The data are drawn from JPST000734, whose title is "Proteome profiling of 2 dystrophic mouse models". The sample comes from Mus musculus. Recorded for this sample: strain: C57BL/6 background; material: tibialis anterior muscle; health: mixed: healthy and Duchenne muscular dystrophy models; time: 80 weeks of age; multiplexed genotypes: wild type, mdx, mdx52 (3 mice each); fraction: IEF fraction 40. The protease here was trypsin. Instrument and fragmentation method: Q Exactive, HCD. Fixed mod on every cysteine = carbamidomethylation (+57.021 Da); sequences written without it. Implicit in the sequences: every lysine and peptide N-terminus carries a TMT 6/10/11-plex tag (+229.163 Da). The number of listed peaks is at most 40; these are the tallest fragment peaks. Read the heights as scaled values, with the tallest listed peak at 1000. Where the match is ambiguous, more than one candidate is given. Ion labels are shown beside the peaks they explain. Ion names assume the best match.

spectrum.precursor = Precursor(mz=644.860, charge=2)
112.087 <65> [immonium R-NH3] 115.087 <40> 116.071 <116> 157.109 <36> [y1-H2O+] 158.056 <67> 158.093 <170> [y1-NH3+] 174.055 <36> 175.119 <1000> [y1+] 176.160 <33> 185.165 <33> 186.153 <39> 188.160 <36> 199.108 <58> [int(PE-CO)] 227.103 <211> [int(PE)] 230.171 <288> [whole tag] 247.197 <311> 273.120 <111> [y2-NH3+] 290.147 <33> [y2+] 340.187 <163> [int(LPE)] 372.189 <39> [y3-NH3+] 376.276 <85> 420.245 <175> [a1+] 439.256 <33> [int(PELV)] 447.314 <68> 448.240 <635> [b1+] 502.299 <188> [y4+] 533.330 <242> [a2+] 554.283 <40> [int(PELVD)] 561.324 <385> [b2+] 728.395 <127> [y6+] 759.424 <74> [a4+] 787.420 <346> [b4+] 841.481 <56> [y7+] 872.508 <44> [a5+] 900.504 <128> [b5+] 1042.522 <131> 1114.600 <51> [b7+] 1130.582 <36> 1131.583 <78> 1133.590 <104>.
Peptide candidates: {"W[Dioxidation]LPELVDR": "90%"}
Modifications: dioxidation on W1
Calculated monoisotopic mass: 1287.7026 Da
Intensity explained: 79%
Bond coverage: 6 of 7
Source protein: Methylmalonate-semialdehyde/malonate-semialdehyde dehydrogenase [acylating], mitochondrial (Aldh6a1, Q9EQ20)
Residues: 332-339
Protein's organism: Mus musculus